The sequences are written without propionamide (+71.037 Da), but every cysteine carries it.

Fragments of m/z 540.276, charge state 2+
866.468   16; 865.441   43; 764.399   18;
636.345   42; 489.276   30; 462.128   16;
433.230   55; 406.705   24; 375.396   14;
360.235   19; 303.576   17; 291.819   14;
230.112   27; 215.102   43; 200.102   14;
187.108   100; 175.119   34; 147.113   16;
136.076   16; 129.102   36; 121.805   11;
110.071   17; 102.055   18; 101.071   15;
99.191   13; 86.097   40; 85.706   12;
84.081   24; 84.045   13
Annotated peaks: {"a_2": 187.11, "y_7^2+": 433.23, "b_2": 215.10, "y_7": 865.44, "y_5": 636.35, "y_1": 175.12, "y_4": 489.28, "internal-TQ": 230.11, "imm. K-NH3": 84.08, "y_3": 360.24, "y_6": 764.40, "imm. E": 102.06, "imm. Q": 101.07, "imm. E-H2O": 84.05}
Possible peptides:
- DVTQFEGKR (prob. 0.99)
Modifications: none | Monoisotopic mass: 1078.5407 Da | Share of listed intensity explained: 63% | Backbone bonds with an ion: 6 of 8 | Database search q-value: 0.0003 | Protein match: Queuosine 5'-phosphate N-glycosylase/hydrolase (QNG1, Q1JP73) | Protein positions: 194-202 | Observed mass: 1078.537 Da | Order not shown by the fragments: D1-V2, G7-K8

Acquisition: The analysed material came from Bos taurus. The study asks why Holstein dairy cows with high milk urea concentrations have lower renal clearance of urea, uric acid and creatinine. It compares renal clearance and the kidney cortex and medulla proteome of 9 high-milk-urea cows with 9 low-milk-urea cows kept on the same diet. Experimental condition: strain: German Holstein; material: kidney cortex and medulla; medium: total mixed ration, 15% crude protein. Protease: trypsin. Data acquired on Q Exactive HF.